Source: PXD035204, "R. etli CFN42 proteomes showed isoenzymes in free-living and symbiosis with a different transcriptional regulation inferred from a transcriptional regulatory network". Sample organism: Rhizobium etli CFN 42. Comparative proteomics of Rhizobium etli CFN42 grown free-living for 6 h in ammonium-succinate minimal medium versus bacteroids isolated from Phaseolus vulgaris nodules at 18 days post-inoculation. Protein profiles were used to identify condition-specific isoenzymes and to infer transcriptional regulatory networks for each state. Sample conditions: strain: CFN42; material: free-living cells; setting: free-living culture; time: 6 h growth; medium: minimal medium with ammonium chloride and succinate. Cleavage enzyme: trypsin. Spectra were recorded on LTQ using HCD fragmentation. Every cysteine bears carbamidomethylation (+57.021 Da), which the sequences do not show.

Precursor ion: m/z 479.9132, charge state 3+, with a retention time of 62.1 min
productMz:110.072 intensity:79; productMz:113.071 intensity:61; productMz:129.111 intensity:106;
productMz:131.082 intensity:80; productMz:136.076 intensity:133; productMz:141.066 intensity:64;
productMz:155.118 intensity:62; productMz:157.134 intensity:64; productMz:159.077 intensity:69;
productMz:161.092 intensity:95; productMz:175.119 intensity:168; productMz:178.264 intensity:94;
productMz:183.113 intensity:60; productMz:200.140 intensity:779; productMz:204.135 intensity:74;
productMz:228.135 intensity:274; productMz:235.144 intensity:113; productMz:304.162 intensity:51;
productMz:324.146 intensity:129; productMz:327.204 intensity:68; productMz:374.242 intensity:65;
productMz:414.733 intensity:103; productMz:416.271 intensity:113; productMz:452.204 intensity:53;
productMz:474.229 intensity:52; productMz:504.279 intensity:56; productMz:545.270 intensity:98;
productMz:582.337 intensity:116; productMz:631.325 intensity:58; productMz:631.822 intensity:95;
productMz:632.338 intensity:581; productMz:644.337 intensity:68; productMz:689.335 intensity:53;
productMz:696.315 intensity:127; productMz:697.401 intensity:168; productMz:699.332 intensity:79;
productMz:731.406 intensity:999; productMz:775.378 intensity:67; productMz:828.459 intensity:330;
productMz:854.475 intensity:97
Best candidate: GTQWHPGSNVGLGK (0.90)
Elemental formula: C63H96N20O19
Error: +1.2 ppm
Share of listed intensity explained: 40%
Bonds covered: 5 of 13
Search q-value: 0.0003
From protein: Large ribosomal subunit protein bL27 (rpmA, Q2K2Y0)
Measured neutral mass: 1436.718 Da
Residues the ladder does not order: G1-T2, Q3-H5, G7-V10, G11-L12, G13-K14
Interpreted peaks: 110.072 [immonium H]; 131.082 [a2]; 141.066 [b2-H2O]; 159.077 [b2]; 204.135 [y2]; 228.135 [internal-GLG]; 327.204 [internal-VGLG]; 374.242 [y4]; 414.733 [y9²⁺]; 452.204 [internal-QWH]; 631.325 [y12-H2O²⁺]; 631.822 [y12-NH3²⁺]; 731.406 [y8]; 828.459 [y9]
Another precursor seems to contribute: ALMVAPSDR (2+, m/z 480.25): 175.119 [y1]; 474.229 [y4]; 545.270 [y5]; 644.337 [y6]; 775.378 [y7]